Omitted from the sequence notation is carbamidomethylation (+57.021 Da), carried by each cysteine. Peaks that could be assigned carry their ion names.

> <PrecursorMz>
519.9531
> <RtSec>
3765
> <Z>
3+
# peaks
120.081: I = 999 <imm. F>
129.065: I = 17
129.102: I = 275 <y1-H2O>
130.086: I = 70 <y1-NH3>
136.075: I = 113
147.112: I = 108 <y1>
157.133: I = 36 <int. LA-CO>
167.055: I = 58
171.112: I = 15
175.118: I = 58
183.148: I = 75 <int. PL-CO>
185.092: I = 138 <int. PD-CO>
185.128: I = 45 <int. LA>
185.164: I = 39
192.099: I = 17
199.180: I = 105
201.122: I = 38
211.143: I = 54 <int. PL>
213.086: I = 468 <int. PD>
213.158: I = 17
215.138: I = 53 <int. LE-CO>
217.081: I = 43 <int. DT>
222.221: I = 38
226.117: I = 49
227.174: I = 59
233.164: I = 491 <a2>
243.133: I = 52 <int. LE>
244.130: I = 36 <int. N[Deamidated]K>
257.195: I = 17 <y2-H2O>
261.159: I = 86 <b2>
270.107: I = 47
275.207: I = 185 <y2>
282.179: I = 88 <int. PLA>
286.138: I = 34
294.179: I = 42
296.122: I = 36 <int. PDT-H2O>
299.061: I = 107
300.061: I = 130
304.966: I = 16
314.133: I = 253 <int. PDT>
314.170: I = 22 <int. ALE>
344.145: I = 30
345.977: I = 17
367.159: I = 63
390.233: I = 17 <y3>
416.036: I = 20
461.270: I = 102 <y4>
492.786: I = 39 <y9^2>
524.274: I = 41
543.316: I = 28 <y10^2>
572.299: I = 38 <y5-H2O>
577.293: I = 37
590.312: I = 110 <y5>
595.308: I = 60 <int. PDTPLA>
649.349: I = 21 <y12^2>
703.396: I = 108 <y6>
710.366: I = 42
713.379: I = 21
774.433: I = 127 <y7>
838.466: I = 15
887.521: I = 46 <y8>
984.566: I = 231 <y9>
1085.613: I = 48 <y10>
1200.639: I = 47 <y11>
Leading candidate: LFPDTPLALEAN[Deamidated]KK
P(correct): 0.99
PTMs: deamidation on N12
Chemical formula: C72H116N16O22
Cleavages seen: 12 of 13
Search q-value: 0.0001
Protein's organism: Mus musculus
Observed mass: 1556.837 Da
Residues whose order the peaks leave open: L1-F2

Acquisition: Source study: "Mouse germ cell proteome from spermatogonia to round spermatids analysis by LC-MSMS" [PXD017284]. In terms of species, the sample is from Mus musculus. Conditions of this sample: material: male germ cells; fraction: fraction 2. Peptides were produced with trypsin as the protease. Which instrument and fragmentation? Q Exactive HF and HCD.